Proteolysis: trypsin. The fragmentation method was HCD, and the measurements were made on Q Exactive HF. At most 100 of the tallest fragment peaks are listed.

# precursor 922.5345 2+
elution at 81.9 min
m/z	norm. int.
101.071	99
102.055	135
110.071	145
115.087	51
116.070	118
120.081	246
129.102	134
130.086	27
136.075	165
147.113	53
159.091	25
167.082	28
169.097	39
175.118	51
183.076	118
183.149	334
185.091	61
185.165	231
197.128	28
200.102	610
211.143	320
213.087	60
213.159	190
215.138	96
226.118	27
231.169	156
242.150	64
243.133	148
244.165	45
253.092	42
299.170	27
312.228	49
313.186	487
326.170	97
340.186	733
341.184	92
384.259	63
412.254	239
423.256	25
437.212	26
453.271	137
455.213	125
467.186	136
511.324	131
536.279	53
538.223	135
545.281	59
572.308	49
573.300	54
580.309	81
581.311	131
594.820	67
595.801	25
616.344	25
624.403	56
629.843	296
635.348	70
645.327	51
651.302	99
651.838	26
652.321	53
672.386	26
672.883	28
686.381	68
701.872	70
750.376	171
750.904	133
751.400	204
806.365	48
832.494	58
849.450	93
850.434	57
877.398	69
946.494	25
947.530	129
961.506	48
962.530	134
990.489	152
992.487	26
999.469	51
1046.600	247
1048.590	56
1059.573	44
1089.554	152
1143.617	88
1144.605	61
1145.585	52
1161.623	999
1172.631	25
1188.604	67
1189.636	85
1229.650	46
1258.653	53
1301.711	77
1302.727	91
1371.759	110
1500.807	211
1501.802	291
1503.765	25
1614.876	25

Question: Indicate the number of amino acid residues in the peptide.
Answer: A total of 17 residues.

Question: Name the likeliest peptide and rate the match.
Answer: AQLVVIAHDVDPLELVL [secure]

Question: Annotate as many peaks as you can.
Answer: y2 (231.169), b2 (200.102), b3 (313.186), b4 (412.254), b5 (511.324), b6 (624.403), b8 (832.494), b9 (947.530), b10 (1046.600), b11 (1161.623), b11++ (581.311), b12++ (629.843), b13 (1371.759), b13++ (686.381), b14 (1500.807), b14++ (750.904), y2-H2O (213.159), b2-NH3 (183.076), b11-H2O (1143.617), b11-NH3 (1144.605), b11-H2O++ (572.308), a4 (384.259), internal LVV (312.228), internal DPL (326.170), internal PLE (340.186), internal IAHD (437.212), internal PLEL (453.271), internal DPLE (455.213), internal HDVD (467.186), immonium Q (101.071), immonium E (102.055), immonium H (110.071), b14++ isotope (751.400), b14 isotope (1501.802)

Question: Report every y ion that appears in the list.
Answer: y2.

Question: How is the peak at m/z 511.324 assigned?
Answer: Peak at m/z 511.324, assigned b5: the first 5 residues (AQLVV), charge 1+.